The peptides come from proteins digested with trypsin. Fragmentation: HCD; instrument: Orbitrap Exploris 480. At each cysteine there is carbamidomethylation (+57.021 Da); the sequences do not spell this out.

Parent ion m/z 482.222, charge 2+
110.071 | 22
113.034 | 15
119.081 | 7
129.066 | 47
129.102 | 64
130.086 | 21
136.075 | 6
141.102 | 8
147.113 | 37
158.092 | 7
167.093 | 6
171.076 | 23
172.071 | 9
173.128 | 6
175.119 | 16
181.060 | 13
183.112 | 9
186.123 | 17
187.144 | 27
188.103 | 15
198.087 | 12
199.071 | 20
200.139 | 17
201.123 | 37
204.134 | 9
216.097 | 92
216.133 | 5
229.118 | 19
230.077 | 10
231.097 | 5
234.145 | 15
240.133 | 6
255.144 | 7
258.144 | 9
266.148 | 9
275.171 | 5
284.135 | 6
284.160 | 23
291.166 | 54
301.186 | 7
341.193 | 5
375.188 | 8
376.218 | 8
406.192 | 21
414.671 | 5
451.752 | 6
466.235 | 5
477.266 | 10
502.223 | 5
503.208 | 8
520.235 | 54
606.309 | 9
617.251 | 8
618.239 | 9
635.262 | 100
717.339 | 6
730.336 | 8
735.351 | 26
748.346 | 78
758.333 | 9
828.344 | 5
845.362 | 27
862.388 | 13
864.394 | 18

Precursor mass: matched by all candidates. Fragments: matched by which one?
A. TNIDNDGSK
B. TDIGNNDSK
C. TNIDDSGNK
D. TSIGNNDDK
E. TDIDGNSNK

Option A, TNIDNDGSK.

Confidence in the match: 99%
Fragment matches: 129.102 y1-H2O | 130.086 y1-NH3 | 147.113 y1 | 188.103 a2 | 198.087 b2-H2O | 199.071 b2-NH3 | 201.123 ID-CO internal | 216.097 b2 | 216.133 y2-H2O | 229.118 ID internal | 230.077 DN internal | 234.145 y2 | 291.166 y3 | 301.186 a3 | 406.192 y4 | 502.223 y5-H2O | 503.208 y5-NH3 | 520.235 y5 | 617.251 y6-H2O | 618.239 y6-NH3 | 635.262 y6 | 730.336 y7-H2O | 748.346 y7 | 845.362 y8-NH3 | 862.388 y8